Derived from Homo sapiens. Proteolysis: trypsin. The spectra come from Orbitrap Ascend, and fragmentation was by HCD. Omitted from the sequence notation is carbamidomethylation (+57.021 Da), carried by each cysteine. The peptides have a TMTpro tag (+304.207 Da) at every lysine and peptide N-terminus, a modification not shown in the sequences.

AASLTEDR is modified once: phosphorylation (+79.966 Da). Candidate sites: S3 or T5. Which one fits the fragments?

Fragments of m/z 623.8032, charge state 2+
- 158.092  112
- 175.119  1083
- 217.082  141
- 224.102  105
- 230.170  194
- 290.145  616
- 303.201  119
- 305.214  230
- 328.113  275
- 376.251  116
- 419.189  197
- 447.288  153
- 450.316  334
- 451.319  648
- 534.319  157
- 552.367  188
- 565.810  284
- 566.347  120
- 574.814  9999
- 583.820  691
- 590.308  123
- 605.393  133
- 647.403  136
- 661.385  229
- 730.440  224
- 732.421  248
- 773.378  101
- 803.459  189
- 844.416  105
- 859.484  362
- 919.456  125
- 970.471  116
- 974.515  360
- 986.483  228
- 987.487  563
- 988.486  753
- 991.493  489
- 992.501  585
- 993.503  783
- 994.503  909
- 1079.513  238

Assigned site T5: AASLT[Phospho]EDR. The fragment evidence, b3 at 534.319 and b4 at 647.403, agrees with T5 but not with S3.

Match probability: 0.99
Peak assignments: 158.092 y1-NH3 | 175.119 y1 | 290.145 y2 | 305.214 cleaved tag | 376.251 b1 | 419.189 y3 | 447.288 b2 | 534.319 b3 | 574.814 p-H3PO4^2+ | 647.403 b4 | 730.440 b5-H3PO4 | 773.378 y7-H3PO4 | 859.484 b6-H3PO4 | 974.515 b7-H3PO4